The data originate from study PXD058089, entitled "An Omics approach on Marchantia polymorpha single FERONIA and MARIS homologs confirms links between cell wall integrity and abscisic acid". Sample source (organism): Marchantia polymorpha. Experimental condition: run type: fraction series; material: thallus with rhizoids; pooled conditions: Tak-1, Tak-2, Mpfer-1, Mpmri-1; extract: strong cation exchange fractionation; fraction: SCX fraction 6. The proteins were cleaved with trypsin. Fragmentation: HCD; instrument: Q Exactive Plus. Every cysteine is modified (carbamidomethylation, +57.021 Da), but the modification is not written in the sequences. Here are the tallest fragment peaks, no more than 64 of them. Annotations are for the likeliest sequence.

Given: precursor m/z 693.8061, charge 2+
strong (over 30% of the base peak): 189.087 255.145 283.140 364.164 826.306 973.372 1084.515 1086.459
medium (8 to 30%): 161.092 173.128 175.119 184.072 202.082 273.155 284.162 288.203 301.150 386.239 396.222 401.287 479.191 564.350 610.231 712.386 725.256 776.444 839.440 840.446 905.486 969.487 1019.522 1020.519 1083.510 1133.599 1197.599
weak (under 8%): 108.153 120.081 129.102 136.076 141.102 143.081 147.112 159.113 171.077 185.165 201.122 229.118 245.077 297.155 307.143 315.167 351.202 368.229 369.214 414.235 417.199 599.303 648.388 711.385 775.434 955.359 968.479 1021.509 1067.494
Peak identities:
* 147.112 = y(1) +K
* 307.143 = y(2) +C
* 364.164 = y(3) +G
* 479.191 = y(4) +D
* 610.231 = y(5) +M
* 725.256 = y(6) +D
* 826.306 = y(7) +T
* 973.372 = y(8) +F
* 1086.459 = y(9) +L
* 202.082 = b(3) +GGS
* 301.150 = b(4) +V
* 414.235 = b(5) +L
* 129.102 = y(1)-18
* 955.359 = y(8)-18
* 184.072 = b(3)-18
* 283.140 = b(4)-18
* 396.222 = b(5)-18
* 273.155 = a(4)
* 386.239 = a(5)
* 120.081 = imm. F
Proposed peptide: GGSVLFTDMDGCK [firm]
Modifications: only the fixed ones | Formula: C57H91N15O21S2 | Calculated mass: 1385.5955 Da | Precursor error: +1.5 ppm | Observed mass: 1385.598 Da | Stretches of unproven order: G1-S3